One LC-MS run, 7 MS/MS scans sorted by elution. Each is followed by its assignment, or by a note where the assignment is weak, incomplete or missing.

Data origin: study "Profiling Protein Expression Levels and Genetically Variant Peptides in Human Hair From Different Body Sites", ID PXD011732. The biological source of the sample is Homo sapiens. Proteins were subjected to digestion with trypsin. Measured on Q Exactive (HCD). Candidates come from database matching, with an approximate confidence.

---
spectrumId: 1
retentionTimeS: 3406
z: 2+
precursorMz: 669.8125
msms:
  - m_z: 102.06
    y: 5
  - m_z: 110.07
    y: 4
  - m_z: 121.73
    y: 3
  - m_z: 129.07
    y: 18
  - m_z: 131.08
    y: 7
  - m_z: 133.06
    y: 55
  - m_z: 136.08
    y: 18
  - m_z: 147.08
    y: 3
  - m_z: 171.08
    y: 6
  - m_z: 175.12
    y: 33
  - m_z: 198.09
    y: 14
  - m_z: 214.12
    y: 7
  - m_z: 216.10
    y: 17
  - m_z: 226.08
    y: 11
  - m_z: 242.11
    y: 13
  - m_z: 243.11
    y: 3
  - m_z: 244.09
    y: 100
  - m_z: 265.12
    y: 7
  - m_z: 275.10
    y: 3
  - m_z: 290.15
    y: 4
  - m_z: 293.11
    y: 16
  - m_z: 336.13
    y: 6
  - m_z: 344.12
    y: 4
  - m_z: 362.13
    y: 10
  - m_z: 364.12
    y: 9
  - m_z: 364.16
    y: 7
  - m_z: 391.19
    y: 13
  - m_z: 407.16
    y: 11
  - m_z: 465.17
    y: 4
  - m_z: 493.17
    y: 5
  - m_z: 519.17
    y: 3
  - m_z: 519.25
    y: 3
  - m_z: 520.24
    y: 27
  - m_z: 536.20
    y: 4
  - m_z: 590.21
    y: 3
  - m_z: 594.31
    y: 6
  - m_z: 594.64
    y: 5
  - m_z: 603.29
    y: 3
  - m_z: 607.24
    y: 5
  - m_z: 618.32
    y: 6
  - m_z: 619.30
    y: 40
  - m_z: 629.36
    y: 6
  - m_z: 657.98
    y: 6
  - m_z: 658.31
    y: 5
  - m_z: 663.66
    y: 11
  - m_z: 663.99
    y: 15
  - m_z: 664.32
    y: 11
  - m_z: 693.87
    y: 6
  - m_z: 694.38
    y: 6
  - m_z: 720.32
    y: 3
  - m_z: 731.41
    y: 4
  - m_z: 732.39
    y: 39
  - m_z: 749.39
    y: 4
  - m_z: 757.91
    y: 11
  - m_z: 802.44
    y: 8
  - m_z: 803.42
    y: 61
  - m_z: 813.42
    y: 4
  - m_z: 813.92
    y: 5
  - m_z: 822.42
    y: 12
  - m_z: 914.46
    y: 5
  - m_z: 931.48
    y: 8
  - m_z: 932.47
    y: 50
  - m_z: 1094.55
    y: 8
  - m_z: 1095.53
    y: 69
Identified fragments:
y1 +R	175.12
y2 +N[+0.9840]	290.15
y3 +T	391.19
y4 +E	520.24
y5 +V	619.30
y6 +L	732.39
y7 +A	803.42
y8 +E	932.47
y9 +Y	1095.53
b2 +NQ[+0.9840]	244.09
b3 +Y	407.16
b4 +E	536.20
b5 +A	607.24
b6 +L	720.32
y8-H2O	914.46
b2-H2O	226.08
b4-NH3	519.17
b5-NH3	590.21
a2	216.10
Q[+0.9840]Y-CO internal	265.12
Q[+0.9840]Y internal	293.11
E immonium	102.06
Y immonium	136.08
Best candidate: NQ[+0.9840]YEALVETN[+0.9840]R - 0.55; alternatively N[+0.9840]QYEALVETN[+0.9840]R - 0.45

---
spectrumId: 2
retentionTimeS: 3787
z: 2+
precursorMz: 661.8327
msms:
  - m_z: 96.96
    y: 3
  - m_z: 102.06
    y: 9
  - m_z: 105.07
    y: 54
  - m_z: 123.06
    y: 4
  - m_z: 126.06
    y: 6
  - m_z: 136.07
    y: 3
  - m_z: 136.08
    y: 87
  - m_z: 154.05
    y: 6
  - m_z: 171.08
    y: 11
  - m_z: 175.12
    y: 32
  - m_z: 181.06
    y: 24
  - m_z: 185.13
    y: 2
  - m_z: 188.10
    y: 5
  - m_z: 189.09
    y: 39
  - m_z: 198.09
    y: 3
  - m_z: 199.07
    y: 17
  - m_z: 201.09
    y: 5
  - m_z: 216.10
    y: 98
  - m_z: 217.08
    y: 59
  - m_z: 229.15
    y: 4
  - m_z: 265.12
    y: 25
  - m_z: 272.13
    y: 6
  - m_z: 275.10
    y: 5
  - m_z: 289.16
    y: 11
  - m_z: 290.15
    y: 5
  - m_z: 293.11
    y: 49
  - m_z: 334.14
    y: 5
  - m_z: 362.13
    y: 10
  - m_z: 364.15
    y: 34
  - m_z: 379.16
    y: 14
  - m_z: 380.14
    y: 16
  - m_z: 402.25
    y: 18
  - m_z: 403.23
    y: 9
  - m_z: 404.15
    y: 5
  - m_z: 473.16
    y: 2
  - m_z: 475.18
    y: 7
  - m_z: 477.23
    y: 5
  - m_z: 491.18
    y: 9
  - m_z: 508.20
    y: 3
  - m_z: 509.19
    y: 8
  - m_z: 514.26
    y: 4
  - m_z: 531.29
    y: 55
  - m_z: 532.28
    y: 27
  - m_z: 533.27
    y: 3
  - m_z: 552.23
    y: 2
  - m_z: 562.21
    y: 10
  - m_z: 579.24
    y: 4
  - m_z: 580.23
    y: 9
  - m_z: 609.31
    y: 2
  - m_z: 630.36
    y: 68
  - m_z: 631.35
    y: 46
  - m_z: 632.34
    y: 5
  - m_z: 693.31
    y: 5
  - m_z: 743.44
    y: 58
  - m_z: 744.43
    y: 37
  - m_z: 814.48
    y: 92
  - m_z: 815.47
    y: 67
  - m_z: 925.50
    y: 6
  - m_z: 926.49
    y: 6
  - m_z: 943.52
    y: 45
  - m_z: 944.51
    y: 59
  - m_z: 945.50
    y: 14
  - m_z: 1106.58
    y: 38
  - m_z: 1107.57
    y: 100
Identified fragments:
y1 +R	175.12
y2 +N	289.16
y3 +I	402.25
y4 +E	531.29
y5 +V	630.36
y6 +L	743.44
y7 +A	814.48
y8 +E	943.52
y9 +Y	1106.58
b2 +SQ[+0.9840]	217.08
b3 +Y	380.14
b4 +E	509.19
b5 +A	580.23
b6 +L	693.31
y2-NH3	272.13
y4-NH3	514.26
y8-H2O	925.50
y8-NH3	926.49
y10-H2O++	609.31
b2-H2O	199.07
b3-H2O	362.13
b4-H2O	491.18
b5-H2O	562.21
a2	189.09
AL internal	185.13
EA internal	201.09
Q[+0.9840]Y-CO internal	265.12
Q[+0.9840]Y internal	293.11
YEA internal	364.15
YEAL internal	477.23
E immonium	102.06
Y immonium	136.08
Best candidate: SQ[+0.9840]YEALVEINR - 0.85

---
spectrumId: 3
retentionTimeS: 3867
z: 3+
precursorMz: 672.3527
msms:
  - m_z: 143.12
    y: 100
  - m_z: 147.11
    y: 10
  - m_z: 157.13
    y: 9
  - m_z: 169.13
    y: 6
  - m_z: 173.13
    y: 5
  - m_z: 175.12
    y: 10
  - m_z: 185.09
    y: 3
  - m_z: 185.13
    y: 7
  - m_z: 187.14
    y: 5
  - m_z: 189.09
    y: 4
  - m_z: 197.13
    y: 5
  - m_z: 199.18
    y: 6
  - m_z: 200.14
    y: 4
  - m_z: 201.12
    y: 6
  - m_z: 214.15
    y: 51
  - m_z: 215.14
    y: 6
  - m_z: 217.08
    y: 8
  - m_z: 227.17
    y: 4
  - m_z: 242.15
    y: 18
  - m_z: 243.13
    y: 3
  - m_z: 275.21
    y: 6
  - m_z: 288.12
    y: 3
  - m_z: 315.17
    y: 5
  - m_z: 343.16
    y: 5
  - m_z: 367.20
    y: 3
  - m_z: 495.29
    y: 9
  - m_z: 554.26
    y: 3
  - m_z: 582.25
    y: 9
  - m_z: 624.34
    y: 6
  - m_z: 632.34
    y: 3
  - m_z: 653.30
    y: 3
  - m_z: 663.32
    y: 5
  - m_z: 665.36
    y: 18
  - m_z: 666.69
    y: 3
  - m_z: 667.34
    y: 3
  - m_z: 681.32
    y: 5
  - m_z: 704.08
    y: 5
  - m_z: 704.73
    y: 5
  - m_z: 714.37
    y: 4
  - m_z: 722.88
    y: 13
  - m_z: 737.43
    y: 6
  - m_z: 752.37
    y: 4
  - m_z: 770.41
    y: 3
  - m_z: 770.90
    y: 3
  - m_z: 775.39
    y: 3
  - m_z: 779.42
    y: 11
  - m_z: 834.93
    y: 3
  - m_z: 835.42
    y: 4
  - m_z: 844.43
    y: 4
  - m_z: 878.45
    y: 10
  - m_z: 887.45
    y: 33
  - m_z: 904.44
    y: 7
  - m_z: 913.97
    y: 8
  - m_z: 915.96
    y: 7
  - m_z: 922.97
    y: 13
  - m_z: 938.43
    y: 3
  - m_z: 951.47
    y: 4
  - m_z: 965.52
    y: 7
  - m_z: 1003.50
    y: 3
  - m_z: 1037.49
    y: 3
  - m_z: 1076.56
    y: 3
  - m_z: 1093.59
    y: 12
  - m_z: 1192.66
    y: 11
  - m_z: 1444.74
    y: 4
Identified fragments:
y1 +K	147.11
y2 +K	275.21
y4 +GY	495.29
y5 +E	624.34
y6 +L	737.43
y8 +EV	965.52
y9 +Q	1093.59
y10 +V	1192.66
y11++ +H	665.36
y12 +D	1444.74
y12++	722.88
y13++ +L	779.42
y15++ +SE	887.45
y16++ +A	922.97
b2 +[+57.0215]-LA	242.15
y9-NH3	1076.56
y12-NH3++	714.37
y13-H2O++	770.41
y13-NH3++	770.90
y14-H2O++	834.93
y14-NH3++	835.42
y15-H2O++	878.45
y16-H2O++	913.97
b13-NH3++	752.37
a1	143.12
a2	214.15
SE-CO internal	189.09
EL-CO internal	215.14
SE internal	217.08
EL internal	243.13
ASE internal	288.12
Best candidate: [+57.0215]-LASELDHVQEVLEGYKK - 0.70

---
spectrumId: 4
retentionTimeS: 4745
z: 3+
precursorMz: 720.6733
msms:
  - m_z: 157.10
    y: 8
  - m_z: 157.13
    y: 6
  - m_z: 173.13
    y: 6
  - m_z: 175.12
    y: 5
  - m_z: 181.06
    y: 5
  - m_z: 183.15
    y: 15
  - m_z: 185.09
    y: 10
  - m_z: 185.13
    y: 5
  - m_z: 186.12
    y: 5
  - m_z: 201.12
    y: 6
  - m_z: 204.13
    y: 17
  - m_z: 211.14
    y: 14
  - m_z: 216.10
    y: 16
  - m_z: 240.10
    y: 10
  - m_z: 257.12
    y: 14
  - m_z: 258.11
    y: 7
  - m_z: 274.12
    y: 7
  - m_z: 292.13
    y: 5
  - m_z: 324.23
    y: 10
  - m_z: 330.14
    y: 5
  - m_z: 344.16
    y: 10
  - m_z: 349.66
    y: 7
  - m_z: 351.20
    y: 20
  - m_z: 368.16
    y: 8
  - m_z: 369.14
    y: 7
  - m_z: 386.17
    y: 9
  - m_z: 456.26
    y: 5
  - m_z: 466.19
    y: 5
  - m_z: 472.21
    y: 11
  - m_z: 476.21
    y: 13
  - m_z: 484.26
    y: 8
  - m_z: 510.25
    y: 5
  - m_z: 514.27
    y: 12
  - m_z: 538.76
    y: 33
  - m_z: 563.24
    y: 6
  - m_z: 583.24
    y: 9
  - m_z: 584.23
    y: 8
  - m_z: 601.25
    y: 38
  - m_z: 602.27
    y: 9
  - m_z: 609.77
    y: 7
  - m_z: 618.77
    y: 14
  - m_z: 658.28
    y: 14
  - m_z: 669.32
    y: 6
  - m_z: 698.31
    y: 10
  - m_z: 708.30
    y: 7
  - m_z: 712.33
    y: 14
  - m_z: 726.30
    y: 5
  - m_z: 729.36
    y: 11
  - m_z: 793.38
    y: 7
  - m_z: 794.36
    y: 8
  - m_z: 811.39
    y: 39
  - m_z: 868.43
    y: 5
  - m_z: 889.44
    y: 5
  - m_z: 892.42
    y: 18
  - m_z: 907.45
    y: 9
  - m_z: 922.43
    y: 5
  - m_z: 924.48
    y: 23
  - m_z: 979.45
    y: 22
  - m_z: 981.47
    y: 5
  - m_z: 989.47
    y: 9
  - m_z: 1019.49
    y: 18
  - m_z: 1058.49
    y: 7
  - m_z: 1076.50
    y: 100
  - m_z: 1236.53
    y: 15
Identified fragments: no assignments
Best candidate: unidentified

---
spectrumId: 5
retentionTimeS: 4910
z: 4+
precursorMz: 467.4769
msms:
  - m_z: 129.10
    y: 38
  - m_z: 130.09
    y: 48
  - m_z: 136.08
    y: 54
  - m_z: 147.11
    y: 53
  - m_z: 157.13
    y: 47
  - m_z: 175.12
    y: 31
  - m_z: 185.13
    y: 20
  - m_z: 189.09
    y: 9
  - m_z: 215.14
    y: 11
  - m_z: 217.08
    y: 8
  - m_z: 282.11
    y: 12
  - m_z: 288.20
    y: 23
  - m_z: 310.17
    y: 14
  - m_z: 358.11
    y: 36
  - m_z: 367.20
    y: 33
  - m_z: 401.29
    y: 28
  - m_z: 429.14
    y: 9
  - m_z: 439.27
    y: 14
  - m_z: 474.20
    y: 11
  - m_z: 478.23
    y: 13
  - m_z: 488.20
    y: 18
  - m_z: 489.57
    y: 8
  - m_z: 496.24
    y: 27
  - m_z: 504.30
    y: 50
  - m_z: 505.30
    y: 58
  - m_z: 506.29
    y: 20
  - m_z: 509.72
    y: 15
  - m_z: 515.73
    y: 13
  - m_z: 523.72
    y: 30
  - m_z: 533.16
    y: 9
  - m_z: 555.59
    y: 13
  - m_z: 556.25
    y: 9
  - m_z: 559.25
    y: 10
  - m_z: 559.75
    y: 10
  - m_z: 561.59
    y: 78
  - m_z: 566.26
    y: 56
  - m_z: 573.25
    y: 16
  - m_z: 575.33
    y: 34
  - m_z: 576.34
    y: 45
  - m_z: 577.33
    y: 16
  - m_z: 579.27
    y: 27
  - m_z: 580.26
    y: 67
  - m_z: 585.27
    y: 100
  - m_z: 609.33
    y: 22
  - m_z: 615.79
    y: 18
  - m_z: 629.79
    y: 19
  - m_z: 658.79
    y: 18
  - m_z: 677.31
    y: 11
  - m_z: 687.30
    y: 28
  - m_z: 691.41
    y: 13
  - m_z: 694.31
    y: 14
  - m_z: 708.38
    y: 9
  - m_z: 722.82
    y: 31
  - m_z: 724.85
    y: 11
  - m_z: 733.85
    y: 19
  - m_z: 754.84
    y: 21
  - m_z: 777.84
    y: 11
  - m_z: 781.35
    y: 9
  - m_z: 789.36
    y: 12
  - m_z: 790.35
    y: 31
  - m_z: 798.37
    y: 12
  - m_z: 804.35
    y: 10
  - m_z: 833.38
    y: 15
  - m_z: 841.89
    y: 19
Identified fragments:
y1 +K	147.11
y2 +Y	310.17
y3 +G	367.20
y4 +E	496.24
y5 +L	609.33
y6 +V	708.38
y11++	677.31
y12++ +L	733.85
y12+++	489.57
y13++ +E	798.37
y14++ +S	841.89
y14+++	561.59
y15+++ +A	585.27
b2 +LA	185.13
b10++	580.26
b11++ +V	629.79
y1-H2O	129.10
y1-NH3	130.09
y4-H2O	478.23
y12-H2O++	724.85
y13-H2O++	789.36
a2	157.13
SE-CO internal	189.09
SE internal	217.08
Y immonium	136.08
Best candidate: LASELNHVQEVLEGYK, carrying a calcium ion in place of two protons (+37.947 Da) at an undetermined site - 0.90

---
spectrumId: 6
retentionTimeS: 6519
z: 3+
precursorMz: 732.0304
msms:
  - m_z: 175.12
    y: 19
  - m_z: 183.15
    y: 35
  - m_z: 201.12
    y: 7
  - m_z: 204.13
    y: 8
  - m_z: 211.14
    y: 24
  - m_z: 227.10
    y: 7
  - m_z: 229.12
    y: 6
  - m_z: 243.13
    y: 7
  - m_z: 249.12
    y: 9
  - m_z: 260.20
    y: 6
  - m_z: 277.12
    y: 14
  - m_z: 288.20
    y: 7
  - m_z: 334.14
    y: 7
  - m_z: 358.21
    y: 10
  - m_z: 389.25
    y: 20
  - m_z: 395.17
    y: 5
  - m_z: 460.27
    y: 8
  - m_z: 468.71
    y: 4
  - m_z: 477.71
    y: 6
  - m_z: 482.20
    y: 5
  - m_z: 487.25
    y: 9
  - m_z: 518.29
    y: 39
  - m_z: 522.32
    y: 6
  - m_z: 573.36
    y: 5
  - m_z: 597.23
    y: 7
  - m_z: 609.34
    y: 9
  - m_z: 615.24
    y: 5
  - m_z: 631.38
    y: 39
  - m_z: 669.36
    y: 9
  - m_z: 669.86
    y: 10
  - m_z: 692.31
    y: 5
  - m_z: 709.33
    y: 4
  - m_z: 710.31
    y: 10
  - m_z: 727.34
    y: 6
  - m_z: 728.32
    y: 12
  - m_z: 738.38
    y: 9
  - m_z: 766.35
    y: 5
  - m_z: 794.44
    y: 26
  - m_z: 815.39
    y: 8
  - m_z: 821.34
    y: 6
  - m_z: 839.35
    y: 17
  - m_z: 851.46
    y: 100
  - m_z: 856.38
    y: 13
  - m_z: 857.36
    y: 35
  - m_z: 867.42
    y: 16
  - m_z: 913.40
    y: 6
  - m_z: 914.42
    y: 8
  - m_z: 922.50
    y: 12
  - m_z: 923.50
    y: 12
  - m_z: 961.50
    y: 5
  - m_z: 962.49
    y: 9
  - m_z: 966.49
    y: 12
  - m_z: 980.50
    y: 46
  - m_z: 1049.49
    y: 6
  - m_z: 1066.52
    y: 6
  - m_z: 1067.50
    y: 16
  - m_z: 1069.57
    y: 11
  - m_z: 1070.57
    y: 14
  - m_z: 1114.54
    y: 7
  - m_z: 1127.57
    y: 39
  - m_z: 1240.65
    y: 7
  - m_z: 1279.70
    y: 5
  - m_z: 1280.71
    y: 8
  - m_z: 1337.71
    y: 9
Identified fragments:
y1 +R	175.12
y2 +L	288.20
y5 +SSF	609.34
y6 +E	738.38
y7 +E	867.42
y8 +V	966.49
Best candidate: K[+58.0055]SDLEANVEALVEESSFLR - 0.35

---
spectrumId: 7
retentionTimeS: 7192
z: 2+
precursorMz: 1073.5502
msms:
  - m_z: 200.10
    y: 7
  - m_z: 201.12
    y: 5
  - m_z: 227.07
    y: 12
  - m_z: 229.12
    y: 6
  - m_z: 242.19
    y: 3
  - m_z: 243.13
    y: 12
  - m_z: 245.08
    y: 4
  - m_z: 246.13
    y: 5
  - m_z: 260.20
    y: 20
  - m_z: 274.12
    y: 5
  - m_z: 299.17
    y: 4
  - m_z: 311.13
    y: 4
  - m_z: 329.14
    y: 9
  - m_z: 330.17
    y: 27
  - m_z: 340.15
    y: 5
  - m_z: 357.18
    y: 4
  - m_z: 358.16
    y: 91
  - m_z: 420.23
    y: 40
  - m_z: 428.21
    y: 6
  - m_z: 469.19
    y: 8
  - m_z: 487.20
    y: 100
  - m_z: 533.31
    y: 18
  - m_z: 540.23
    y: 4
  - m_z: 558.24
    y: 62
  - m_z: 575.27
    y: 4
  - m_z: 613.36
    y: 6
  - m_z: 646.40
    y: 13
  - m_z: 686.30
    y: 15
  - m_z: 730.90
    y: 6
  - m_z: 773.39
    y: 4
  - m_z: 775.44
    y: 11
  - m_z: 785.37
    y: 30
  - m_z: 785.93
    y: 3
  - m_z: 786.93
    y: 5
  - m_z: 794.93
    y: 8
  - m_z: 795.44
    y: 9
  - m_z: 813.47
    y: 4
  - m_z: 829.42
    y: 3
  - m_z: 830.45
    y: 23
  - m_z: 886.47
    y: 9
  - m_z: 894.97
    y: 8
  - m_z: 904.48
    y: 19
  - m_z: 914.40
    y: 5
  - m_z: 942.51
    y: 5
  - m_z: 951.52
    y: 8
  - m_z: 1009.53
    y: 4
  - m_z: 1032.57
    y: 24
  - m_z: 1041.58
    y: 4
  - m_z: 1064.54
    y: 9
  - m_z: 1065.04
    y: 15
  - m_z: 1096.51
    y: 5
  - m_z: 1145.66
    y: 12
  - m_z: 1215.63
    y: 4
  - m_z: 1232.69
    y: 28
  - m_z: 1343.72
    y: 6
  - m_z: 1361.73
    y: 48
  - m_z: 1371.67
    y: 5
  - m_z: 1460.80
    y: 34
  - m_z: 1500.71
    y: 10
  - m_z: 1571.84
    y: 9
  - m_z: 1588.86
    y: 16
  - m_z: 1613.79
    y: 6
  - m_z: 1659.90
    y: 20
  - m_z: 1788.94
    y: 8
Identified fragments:
y2 +LK	260.20
y3 +C[+57.0215]	420.23
y4 +L	533.31
y5 +L	646.40
y6 +E	775.44
y7 +E	904.48
y8 +K	1032.57
y9 +L	1145.66
y10 +S	1232.69
y11 +E	1361.73
y12 +V	1460.80
y12++	730.90
y13 +Q	1588.86
y13++	794.93
y14 +A	1659.90
y14++	830.45
y15 +E	1788.94
y15++	894.97
y16++ +L	951.52
b2 +[+42.0106]-SD	245.08
b3 +L	358.16
b4 +E	487.20
b5 +A	558.24
b6 +Q	686.30
b7 +V	785.37
b8 +E	914.40
b12	1371.67
b13 +E	1500.71
b14 +L	1613.79
y2-H2O	242.19
y7-H2O	886.47
y11-H2O	1343.72
y13-NH3	1571.84
y13-H2O++	785.93
y16-H2O++	942.51
b2-H2O	227.07
b3-H2O	340.15
b4-H2O	469.19
b5-H2O	540.23
b10-H2O	1096.51
a3	330.17
precursor-H2O++	1064.54
precursor-NH3++	1065.04
AQ internal	200.10
SL internal	201.12
DL internal	229.12
LE internal	243.13
LC[+57.0215]-CO internal	246.13
LC[+57.0215] internal	274.12
AQV internal	299.17
EAQ-H2O internal	311.13
EAQ internal	329.14
QVE internal	357.18
EAQV internal	428.21
y13++ iso1	795.44
Best candidate: [+42.0106]-SDLEAQVESLKEELLC[+57.0215]LK - 0.45; alternatively [+42.0106]-SDLEAQVESLKEELIC[+57.0215]LK - 0.45